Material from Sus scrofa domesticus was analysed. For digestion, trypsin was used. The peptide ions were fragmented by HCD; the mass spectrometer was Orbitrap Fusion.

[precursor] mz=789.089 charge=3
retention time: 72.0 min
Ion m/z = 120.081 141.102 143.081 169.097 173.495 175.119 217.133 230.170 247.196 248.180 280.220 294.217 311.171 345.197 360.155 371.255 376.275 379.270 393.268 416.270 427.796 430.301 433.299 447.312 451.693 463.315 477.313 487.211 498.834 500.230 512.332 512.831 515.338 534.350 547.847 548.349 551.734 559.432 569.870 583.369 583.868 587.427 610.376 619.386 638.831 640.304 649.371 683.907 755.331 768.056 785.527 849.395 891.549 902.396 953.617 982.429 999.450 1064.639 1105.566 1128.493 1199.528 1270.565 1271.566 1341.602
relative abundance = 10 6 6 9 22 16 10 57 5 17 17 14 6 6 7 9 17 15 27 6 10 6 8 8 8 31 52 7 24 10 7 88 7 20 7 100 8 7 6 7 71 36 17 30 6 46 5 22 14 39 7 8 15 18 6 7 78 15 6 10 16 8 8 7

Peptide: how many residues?
It has 18 residues.

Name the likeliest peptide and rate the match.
{"(tmt)-K(tmt)PTPAAAAAEPFDNSTYR": "near certain, 99%"}

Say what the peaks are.
F immonium at 120.08, int(PA-CO) at 141.10, int(AA) at 143.08, int(PA) at 169.10, y(1) at 175.12, cleaved tag at 230.17, b(1)^2+ at 294.22, int(PAAA) at 311.17, int(PFD) at 360.16, b(3)^2+ at 393.27, b(5)^2+ at 477.31, y(8)^2+ at 500.23, b(6)^2+ at 512.83, b(7)^2+ at 548.35, a(1) at 559.43, b(8)^2+ at 583.87, b(1) at 587.43, b(9)-H2O^2+ at 610.38, b(9)^2+ at 619.39, y(5) at 640.30, b(10)^2+ at 683.91, y(6) at 755.33, b(3) at 785.53, y(7) at 902.40, b(5) at 953.62, y(8)-NH3 at 982.43, y(8) at 999.45, y(9) at 1128.49, y(10) at 1199.53, y(11) at 1270.57, y(11) 13C at 1271.57, y(12) at 1341.60

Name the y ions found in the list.
y1, y5, y6, y7, y8, y9, y10, y11 and y12.